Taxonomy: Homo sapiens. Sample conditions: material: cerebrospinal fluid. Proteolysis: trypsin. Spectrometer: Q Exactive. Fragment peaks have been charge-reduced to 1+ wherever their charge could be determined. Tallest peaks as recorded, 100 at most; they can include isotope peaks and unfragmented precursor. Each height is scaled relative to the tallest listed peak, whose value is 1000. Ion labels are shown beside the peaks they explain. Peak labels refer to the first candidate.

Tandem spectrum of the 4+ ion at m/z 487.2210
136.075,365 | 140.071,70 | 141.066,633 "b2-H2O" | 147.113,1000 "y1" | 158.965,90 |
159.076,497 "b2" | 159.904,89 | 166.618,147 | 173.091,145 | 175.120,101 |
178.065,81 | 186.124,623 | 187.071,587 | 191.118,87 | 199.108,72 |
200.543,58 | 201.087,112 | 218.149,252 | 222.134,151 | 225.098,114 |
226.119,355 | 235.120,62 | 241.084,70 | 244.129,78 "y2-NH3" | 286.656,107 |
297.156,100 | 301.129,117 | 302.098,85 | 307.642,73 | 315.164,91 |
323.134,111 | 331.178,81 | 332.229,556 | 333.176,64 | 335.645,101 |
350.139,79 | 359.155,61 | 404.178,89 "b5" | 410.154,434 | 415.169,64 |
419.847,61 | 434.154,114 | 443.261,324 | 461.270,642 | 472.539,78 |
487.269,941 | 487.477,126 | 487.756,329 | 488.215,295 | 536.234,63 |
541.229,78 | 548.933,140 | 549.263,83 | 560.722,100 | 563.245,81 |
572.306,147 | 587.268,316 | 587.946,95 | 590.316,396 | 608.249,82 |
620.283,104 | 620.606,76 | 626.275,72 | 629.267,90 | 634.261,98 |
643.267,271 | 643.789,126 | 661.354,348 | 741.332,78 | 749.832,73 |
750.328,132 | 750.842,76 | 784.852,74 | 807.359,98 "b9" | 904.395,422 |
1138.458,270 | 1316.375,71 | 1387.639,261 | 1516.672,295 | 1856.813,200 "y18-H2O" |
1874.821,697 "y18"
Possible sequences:
1) ASASSFAQGISMEAMSENK	90%
Modified residues: none | Intensity explained: 20% | From protein: INO80 complex subunit C (INO80C, Q6PI98) | Position in protein: 45-63 | Measured neutral mass: 1944.855 Da | Residues the ladder does not order: A3-S5, F6-G9, I10-N18